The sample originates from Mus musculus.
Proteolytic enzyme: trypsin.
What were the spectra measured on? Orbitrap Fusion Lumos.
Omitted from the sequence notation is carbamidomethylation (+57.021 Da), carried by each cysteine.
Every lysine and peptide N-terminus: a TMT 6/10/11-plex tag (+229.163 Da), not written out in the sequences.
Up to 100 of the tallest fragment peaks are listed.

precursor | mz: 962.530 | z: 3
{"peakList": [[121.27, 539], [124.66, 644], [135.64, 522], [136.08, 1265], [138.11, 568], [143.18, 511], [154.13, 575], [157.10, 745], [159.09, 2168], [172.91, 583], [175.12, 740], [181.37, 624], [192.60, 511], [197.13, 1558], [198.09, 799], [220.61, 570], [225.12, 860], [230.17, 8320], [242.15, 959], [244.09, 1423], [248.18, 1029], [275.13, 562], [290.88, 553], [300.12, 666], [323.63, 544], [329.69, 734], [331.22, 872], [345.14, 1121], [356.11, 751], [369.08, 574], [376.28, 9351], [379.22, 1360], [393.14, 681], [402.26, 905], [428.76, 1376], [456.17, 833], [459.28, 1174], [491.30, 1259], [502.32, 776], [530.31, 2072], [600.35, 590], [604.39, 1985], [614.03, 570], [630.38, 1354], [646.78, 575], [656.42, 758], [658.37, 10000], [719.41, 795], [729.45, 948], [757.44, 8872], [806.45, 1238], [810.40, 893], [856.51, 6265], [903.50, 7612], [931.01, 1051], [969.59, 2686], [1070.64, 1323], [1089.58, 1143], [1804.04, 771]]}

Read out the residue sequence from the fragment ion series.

For precursor m/z 962.530 and charge 3+: neutral mass 2884.568 Da.

With water plus a proton (19.018) as the starting point, the y ladder from the C-terminus reads:
y1 376.28: +357.26 = K(+229.16)
y2 491.30: +115.02 = D
y3 604.39: +113.09 = L/I
y4 719.41: +115.02 = D
y5 806.45: +87.04 = S
y6 903.50: +97.05 = P
y7 1089.58: +186.08 = W
From the final y ion to the full peptide (MH+): 1796.00 = an unassigned stretch

b series, read from the N-terminus, starting from a proton (1.007):
b1 331.22: +330.21 = T with the terminal +229.16
b2 402.26: +71.04 = A
b3 459.28: +57.02 = G
b4 530.31: +71.03 = A
b5 658.37: +128.06 = Q
b6 757.44: +99.07 = V
b7 856.51: +99.07 = V
b8 969.59: +113.08 = L/I
b9 1070.64: +101.05 = T

b 1070.64 plus y 1089.58 differs from the neutral mass plus two protons by 726.36 = an unassigned stretch

Together the steps give TAGAQVVLT<gap 726.36>WPSDLDK, with each open stretch written as its mass. I and L are not distinguished.

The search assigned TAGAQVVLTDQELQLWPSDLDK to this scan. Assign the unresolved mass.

DQELQL accounts for the 726.36 gap (calc. 726.355).
Whole peptide: calculated 2884.559 Da, measured 2884.568.

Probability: 0.99
Ion assignments:
- 159.09: Imm-W
- 230.17: whole tag
- 242.15: int(LQ)
- 244.09: int(DQ)
- 300.12: int(PSD)
- 331.22: b1
- 345.14: int(TDQ)
- 376.28: y1
- 402.26: b2
- 459.28: b3
- 491.30: y2
- 502.32: a4
- 530.31: b4
- 604.39: y3
- 630.38: a5
- 658.37: b5
- 719.41: y4
- 729.45: a6
- 757.44: b6
- 806.45: y5
- 856.51: b7
- 903.50: y6
- 969.59: b8
- 1070.64: b9
- 1089.58: y7